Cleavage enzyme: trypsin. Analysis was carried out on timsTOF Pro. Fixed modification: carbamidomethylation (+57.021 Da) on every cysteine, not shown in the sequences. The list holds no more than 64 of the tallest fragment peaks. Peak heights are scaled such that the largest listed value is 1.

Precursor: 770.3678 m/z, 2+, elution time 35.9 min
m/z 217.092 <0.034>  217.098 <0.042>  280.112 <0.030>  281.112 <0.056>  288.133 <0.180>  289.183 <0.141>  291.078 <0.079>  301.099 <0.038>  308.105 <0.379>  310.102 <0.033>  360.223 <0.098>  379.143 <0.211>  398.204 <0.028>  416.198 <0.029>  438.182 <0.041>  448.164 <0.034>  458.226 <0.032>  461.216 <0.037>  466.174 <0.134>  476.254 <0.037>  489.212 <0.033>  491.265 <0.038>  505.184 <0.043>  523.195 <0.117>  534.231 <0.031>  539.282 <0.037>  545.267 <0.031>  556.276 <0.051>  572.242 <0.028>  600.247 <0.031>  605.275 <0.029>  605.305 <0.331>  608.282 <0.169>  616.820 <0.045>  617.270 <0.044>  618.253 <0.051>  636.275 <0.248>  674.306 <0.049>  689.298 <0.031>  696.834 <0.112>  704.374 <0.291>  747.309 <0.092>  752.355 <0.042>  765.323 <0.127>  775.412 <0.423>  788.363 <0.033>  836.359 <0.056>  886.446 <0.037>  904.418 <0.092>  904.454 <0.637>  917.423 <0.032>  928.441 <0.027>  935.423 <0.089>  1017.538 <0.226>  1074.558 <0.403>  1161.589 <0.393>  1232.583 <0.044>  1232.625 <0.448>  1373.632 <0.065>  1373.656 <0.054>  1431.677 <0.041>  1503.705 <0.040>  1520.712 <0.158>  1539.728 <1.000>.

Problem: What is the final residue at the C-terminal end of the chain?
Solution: Lysine, K.

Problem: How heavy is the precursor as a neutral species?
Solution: The value is 1538.721 Da, the product of (m/z − 1.00728) and 2.

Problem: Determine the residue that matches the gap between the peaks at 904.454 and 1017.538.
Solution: The spacing of 113.084 matches leucine or isoleucine (L/I), whose residue mass is 113.084.

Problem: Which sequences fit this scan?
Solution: FCASGLEAVNMAAAK (very strong)

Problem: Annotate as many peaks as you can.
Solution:
1539.728 → parent
904.454 → y9
1232.625 → y13
775.412 → y8
1074.558 → y11
1161.589 → y12
308.105 → b2
605.305 → y6
704.374 → y7
636.275 → b6
1017.538 → y10
379.143 → b3
608.282 → a6
289.183 → y3
466.174 → b4
765.323 → b7
523.195 → b5
696.834 → y14 2+
360.223 → y4
747.309 → b7-H2O
935.423 → b9
836.359 → b8
616.820 → y13 2+
505.184 → b5-H2O
438.182 → a4
491.265 → y5
886.446 → y9-H2O
448.164 → b4-H2O
917.423 → b9-H2O
280.112 → a2
416.198 → int AVNM